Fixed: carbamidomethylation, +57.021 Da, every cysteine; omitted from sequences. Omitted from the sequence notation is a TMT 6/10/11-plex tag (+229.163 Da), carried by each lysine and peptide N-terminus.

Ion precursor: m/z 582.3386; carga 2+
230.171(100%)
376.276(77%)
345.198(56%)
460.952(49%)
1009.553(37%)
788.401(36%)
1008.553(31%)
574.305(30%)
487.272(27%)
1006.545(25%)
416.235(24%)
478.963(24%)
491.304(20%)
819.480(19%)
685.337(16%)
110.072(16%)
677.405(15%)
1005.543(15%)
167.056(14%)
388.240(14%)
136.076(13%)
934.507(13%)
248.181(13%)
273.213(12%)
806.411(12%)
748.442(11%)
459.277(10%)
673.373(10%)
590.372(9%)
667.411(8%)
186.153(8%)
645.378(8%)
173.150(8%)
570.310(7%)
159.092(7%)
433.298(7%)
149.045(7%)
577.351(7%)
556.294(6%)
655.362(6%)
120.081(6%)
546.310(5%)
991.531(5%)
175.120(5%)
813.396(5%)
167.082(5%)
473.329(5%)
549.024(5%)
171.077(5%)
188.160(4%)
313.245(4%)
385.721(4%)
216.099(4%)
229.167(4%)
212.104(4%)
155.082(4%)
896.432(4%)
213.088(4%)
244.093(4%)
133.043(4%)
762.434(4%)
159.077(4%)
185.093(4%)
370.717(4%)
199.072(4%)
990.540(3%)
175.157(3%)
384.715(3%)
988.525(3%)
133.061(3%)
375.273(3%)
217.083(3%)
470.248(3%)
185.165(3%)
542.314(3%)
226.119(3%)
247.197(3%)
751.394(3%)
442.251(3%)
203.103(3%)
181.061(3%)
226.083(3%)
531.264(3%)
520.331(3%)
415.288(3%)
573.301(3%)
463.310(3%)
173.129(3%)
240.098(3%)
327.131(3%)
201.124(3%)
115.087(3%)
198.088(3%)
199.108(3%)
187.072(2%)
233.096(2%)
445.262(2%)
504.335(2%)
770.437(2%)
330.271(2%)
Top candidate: N[+0.9840]AASVDK
Probability correct: 80%
Also possible: DAASVDK 20%
Precursor neutral mass: 1162.663 Da
Peaks accounted for (first sequence): 230.171 intact tag, 376.276 y1, 345.198 b1, 788.401 b6, 574.305 b4, 487.272 b3, 416.235 b2, 491.304 y2, 819.480 y6, 677.405 y4, 388.240 a2, 748.442 y5, 459.277 a3, 673.373 b5, 590.372 y3, 645.378 a5, 556.294 b4-H2O, 655.362 b5-H2O, 546.310 a4, 470.248 b3-NH3

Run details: Taxonomy: Mus musculus. The sample: strain: C57BL/6J; material: pancreatic islets.